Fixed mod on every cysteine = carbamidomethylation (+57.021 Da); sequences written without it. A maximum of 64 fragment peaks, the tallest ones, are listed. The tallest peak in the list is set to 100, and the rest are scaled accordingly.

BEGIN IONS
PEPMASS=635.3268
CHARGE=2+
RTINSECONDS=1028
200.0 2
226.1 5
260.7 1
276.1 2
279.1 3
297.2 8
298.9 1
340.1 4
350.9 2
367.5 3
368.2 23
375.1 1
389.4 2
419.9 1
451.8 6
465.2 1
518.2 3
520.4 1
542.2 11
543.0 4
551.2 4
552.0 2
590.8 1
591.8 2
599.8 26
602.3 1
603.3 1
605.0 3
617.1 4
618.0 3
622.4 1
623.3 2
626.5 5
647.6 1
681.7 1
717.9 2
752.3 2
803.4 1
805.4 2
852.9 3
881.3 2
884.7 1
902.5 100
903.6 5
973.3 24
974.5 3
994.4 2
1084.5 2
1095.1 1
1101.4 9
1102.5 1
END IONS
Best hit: APQAPSAEEITR (0.99)
Elemental formula: C53H88N16O20; Calculated mass: 1268.6361 Da; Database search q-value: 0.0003; Neutral mass: 1268.639 Da; Order not shown by the fragments: P5-A7, E9-I10, T11-R12
Peak annotations: 279.1: b3-H2O | 297.2: b3 | 340.1: a4 | 368.2: b4 | 451.8: y8++ | 518.2: y4 | 542.2: y10-H2O++ | 551.2: y10++ | 599.8: y11++ | 623.3: b7 | 626.5: prec-H2O++ | 752.3: b8 | 902.5: y8 | 903.6: y8 isotope | 973.3: y9 | 974.5: y9 isotope | 994.4: b10 | 1101.4: y10 | 1102.5: y10 isotope

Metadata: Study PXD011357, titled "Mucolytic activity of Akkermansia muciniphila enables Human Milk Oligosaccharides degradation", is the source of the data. Sampled organism(s): Akkermansia muciniphila ATCC BAA-835. Conditions of this sample: strain: Muc T (ATCC BAA-835); material: cells; genotype: wild type; medium: basal medium with 0.5% purified mucin; time: 15 h. Digest: trypsin. MS instrument: LTQ Orbitrap | fragmentation: CID. Fragments were measured at unit resolution, so match them within 0.5 m/z.